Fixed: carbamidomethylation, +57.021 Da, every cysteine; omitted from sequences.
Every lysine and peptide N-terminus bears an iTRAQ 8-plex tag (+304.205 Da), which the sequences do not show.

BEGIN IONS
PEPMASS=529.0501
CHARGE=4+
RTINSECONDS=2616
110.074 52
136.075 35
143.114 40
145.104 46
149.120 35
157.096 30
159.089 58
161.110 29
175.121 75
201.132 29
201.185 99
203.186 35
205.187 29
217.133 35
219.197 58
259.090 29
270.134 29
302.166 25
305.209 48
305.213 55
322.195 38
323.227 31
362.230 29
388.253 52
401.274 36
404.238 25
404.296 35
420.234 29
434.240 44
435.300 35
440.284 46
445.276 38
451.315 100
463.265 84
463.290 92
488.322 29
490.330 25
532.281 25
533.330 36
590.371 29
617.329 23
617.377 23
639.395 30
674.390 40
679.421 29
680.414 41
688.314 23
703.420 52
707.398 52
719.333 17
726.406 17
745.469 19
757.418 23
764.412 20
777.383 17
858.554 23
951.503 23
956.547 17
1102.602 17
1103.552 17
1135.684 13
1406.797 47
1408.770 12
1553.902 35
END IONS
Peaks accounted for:
m/z 175.121: y1
m/z 488.322: y4
m/z 617.377: y5
m/z 388.253: y7^3
m/z 639.395: y8^2
m/z 1406.797: y9
m/z 1553.902: y10
m/z 463.290: b2
m/z 707.398: b4
m/z 445.276: b2-H2O
m/z 305.213: intact tag
Best candidate: TGPFEDLKESLIR [0.90]
Modifications: only the fixed ones
Precursor error: -15.5 ppm
Bond coverage: 8 of 12
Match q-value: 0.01
From protein: Tyrosine-protein kinase (SYK, A0ABI7WW40)
Location: 117-129

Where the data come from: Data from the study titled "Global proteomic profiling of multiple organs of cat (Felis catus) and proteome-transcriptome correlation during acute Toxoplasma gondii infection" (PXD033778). This one is from Felis catus. The sample: time: 7 days post-infection. Digestion of the proteins employed trypsin. What were the spectra measured on? TripleTOF 5600.